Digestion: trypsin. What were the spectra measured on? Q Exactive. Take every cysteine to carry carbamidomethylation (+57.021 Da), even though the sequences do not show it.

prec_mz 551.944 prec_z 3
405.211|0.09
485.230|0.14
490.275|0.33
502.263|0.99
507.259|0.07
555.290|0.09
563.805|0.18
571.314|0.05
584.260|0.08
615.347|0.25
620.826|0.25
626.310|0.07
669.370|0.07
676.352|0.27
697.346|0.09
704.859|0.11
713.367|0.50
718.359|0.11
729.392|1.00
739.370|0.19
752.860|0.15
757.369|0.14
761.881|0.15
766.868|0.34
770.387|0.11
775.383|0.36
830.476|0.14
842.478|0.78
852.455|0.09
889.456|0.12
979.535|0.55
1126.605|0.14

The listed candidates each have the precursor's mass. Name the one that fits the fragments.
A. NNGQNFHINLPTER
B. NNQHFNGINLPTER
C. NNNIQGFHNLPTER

NNGQNFHINLPTER, labeled A.

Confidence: high, 99%
Fragment matches: 405.211 = y3, 490.275 = y8++, 502.263 = y4, 555.290 = y9-NH3++, 563.805 = y9++, 615.347 = y5, 620.826 = y10++, 704.859 = y12-NH3++, 713.367 = y12++, 729.392 = y6, 761.881 = y13-NH3++, 770.387 = y13++, 842.478 = y7, 979.535 = y8, 1126.605 = y9